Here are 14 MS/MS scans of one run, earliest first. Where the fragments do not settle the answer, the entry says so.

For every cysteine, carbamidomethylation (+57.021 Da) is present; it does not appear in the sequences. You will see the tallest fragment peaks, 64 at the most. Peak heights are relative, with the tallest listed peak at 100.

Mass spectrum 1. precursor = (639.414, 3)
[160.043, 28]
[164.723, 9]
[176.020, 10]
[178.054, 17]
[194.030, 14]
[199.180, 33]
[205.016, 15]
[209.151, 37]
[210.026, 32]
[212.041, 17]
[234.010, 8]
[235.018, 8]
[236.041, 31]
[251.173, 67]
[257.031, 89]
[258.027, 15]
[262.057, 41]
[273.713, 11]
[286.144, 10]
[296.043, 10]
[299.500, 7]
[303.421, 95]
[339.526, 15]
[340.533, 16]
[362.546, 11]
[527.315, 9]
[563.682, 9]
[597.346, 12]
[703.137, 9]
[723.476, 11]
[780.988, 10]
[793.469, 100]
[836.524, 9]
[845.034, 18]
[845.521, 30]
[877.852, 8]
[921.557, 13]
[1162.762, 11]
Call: LIKDGLIIKKPVVVHSR with an M+1 precursor
Confidence: confident
Peak labels: 199.18: a2, 527.32: b5, 597.35: y5, 723.48: y13²⁺, 780.99: y14²⁺, 793.47: y7, 836.52: y15-NH3²⁺, 845.03: y15²⁺, 921.56: y8, 1162.76: y10

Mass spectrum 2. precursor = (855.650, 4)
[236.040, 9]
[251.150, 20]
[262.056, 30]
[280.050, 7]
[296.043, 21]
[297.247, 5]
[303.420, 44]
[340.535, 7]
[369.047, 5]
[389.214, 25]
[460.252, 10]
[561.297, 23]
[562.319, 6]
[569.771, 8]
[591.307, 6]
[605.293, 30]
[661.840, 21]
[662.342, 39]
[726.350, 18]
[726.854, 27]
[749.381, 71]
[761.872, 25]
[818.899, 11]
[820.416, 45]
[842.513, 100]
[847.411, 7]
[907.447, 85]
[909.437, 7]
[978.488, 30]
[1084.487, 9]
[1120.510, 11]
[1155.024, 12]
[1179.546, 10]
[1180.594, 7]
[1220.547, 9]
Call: HLYKHSWDAALEANGGGTGSDASNASASTTAGGGAK with an M+2 precursor
Confidence: confident
Peak labels: 251.15: b2, 389.21: y5, 460.25: y6, 561.30: y7, 569.77: b9²⁺, 605.29: b10²⁺, 661.84: b11²⁺, 662.34: y8, 726.35: b12²⁺, 726.85: b12²⁺+i, 749.38: y9, 761.87: b13²⁺, 818.90: b14²⁺, 820.42: y10, 847.41: b15²⁺, 907.45: y11, 978.49: y12, 1084.49: b21²⁺, 1120.51: b9-H2O, 1155.02: b23-NH3²⁺, 1179.55: y14, 1220.55: b24²⁺

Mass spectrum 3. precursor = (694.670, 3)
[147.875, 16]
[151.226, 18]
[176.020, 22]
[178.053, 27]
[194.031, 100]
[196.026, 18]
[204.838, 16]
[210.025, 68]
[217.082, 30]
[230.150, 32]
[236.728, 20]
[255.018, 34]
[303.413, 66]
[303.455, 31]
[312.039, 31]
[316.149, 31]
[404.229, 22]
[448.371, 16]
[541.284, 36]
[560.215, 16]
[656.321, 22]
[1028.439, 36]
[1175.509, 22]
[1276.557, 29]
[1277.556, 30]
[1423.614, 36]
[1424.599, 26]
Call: TKSEVIFTFNEEDHTQR with an M+1 precursor
Confidence: confident
Peak labels: 230.15: b2, 316.15: SEV internal, 404.23: y3, 541.28: y4, 1028.44: y8, 1175.51: y9, 1276.56: y10, 1277.56: y10+i, 1423.61: y11

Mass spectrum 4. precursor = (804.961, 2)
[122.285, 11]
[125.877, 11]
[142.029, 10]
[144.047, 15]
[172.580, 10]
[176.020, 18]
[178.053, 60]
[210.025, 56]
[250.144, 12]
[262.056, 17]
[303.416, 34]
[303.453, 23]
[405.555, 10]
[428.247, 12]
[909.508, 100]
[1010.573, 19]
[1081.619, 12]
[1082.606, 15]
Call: IAATAVATPPPTIAASR with an M+1 precursor
Confidence: fairly confident
Peak labels: 428.25: b5, 909.51: y9, 1010.57: y10, 1081.62: y11

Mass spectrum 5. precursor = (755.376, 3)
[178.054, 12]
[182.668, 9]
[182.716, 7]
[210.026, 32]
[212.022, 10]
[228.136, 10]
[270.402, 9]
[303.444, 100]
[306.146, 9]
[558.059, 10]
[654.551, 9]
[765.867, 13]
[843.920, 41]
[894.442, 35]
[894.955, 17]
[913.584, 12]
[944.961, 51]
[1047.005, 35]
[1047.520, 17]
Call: GIGFTTGVTPARPSSNTPMSER with an M+1 precursor
Confidence: fairly confident
Peak labels: 228.14: b3, 306.15: GFT internal, 765.87: y14²⁺, 843.92: y16²⁺, 894.44: y17²⁺, 944.96: y18²⁺, 1047.01: y20²⁺

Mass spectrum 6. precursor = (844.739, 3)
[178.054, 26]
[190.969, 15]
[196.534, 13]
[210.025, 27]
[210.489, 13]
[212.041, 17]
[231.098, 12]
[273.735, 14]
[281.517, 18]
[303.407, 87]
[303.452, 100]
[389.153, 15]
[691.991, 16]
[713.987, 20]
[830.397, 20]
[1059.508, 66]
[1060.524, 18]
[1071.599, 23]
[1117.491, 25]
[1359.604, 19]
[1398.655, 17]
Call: TEVQHYSGTNIELGTACGKYFR with an M+1 precursor
Confidence: tentative
Peak labels: 231.10: b2, 830.40: y6, 1059.51: y9, 1117.49: b10

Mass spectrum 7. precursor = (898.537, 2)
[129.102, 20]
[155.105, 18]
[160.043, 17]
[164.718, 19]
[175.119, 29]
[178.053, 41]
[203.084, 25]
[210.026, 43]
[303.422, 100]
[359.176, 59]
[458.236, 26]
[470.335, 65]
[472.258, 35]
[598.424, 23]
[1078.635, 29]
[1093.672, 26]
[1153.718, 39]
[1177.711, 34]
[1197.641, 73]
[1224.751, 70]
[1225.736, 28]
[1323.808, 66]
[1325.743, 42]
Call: AMVGIVAGGGRIDKPILK with an M+1 precursor
Confidence: fairly confident
Peak labels: 129.10: y1-H2O, 203.08: b2, 359.18: b4, 470.34: y4, 472.26: b5, 598.42: y5, 1153.72: y11, 1197.64: b13, 1224.75: y12, 1323.81: y13, 1325.74: b14

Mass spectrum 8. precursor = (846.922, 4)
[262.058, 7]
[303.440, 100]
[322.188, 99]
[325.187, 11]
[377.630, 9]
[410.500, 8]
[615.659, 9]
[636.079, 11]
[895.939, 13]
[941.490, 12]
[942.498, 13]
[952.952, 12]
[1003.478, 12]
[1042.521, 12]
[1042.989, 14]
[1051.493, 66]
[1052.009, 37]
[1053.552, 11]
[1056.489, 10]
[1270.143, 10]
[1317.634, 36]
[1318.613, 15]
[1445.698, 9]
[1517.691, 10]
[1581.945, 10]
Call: TQAQSSNKPVQLPTNTATAQNFDYKNVDFR with an M+1 precursor
Confidence: doubtful
Other candidates: TQAQSSNKPVQLPTNTATAQN(deam)FDYKNVDFR, doubtful; TQAQSSNKPVQLPTN(deam)TATAQNFDYKNVDFR, doubtful
Deamidation and a 13C precursor both add about 1 Da.
Peak labels (best match): 322.19: y2, 325.19: PVQ internal, 941.49: y7, 942.50: y7+i, 1042.52: y18-H2O²⁺, 1042.99: y18-NH3²⁺, 1051.49: y18²⁺, 1270.14: y22²⁺, 1317.63: y10, 1445.70: y11

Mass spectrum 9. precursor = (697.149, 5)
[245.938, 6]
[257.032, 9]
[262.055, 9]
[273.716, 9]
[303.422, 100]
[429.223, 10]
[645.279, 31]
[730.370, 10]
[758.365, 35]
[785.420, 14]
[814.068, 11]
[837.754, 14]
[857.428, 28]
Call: RMDNGALVLASPEIRFQ(deam)VDSETHEPLEVEAK
Confidence: tentative
Other candidates: RMDNGALVLASPEIRFQVDSETHEPLEVEAK with an M+1 precursor, doubtful
Deamidation and a 13C precursor both add about 1 Da.
Peak labels (best match): 429.22: b8²⁺, 645.28: b6, 730.37: a7, 758.37: b7, 857.43: b8

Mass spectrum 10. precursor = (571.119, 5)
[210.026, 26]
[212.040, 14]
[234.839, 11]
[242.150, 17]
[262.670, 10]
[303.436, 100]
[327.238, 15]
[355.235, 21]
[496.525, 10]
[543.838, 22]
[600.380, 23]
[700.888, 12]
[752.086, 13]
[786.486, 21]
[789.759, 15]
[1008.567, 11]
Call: IGALLEDN(deam)DLHFEALLATKEQLLRK
Confidence: tentative
Other candidates: IGALLEDNDLHFEALLATKEQLLRK with an M+1 precursor, doubtful
Deamidation and a 13C precursor both add about 1 Da.
Peak labels (best match): 242.15: b3, 327.24: a4, 355.24: b4, 543.84: y9²⁺, 600.38: y10²⁺, 786.49: y6

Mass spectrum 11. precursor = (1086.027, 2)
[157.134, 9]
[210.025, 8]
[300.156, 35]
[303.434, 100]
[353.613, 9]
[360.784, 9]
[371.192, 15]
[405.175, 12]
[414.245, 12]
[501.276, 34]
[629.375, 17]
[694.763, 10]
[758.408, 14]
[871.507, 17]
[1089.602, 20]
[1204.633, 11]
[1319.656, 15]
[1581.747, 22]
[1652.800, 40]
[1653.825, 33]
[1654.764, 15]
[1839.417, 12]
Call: ALDAFADFDDFALEKSPAAR with an M+1 precursor
Confidence: confident
Peak labels: 157.13: a2, 300.16: b3, 371.19: b4, 405.18: DAFA internal, 414.25: y4, 501.28: y5, 629.38: y6, 758.41: y7, 871.51: y8, 1089.60: y10, 1204.63: y11, 1319.66: y12, 1581.75: y14, 1652.80: y15

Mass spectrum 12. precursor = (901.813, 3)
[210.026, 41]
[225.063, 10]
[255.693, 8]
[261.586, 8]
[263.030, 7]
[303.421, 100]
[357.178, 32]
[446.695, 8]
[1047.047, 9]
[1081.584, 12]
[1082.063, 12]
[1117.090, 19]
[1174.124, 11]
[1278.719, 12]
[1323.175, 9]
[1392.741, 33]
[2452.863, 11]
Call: VEQIAAEDIDLINSQKFVGTWGLR with an M+1 precursor
Confidence: tentative
Peak labels: 357.18: b3, 1081.58: y19²⁺, 1117.09: y20²⁺, 1278.72: y11, 1392.74: y12

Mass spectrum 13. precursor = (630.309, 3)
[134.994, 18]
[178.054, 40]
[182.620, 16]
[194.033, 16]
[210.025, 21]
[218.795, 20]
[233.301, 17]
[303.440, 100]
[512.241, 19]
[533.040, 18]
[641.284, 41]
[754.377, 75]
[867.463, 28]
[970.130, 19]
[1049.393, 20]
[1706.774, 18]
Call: CAIFCVGNVLLESSYR with an M+1 precursor
Confidence: fairly confident
Peak labels: 512.24: y4, 641.28: y5, 754.38: y6, 867.46: y7

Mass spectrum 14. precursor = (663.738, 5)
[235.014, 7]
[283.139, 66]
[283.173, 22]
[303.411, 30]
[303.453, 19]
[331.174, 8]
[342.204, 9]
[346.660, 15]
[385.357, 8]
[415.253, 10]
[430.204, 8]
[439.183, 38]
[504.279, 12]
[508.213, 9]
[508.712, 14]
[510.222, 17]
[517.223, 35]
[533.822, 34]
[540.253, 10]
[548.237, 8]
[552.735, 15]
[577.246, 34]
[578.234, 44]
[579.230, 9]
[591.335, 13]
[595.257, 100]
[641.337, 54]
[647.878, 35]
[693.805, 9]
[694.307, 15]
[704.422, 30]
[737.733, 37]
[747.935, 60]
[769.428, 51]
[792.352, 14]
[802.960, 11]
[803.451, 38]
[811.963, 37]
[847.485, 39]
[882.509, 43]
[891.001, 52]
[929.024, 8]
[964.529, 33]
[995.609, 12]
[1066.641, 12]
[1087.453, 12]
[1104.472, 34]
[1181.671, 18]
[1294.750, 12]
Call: QAHGSNPPEDAPGQFSAQSLIDAIIKHEISR with an M+1 precursor
Confidence: confident
Peak labels: 283.14: PGQ internal, 342.20: LID internal, 346.66: b7²⁺, 439.18: PPED internal, 504.28: y4, 508.21: b10-H2O²⁺, 508.71: b10-NH3²⁺, 510.22: PPEDA internal, 517.22: b10²⁺, 533.82: y9²⁺, 552.74: b11²⁺, 577.25: b6-H2O, 578.23: b6-NH3, 591.34: y10²⁺, 595.26: b6, 641.34: y5, 647.88: y11²⁺, 693.81: b14²⁺, 694.31: b14²⁺+i, 704.42: y12²⁺, 747.94: y13²⁺, 769.43: y6, 802.96: y14-H2O²⁺, 803.45: y14-NH3²⁺, 811.96: y14²⁺, 847.49: y15²⁺, 882.51: y7, 891.00: y16²⁺, 964.53: y17²⁺, 995.61: y8, 1066.64: y9, 1087.45: b11-NH3, 1104.47: b11, 1181.67: y10, 1294.75: y11

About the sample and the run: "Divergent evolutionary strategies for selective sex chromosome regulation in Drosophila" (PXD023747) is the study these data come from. The sample derives from Drosophila virilis. The study asks how the dosage compensation complex selects X-chromosome binding sites in Drosophila virilis compared with D. melanogaster. FLAG-tagged virilis MSL2 was affinity-purified and its interacting proteins identified by label-free mass spectrometry against FLAG-only control pull-downs, with 4 biological replicates each. For digestion, trypsin was used. The measurements used Q Exactive HF as the mass spectrometer and HCD for fragmentation.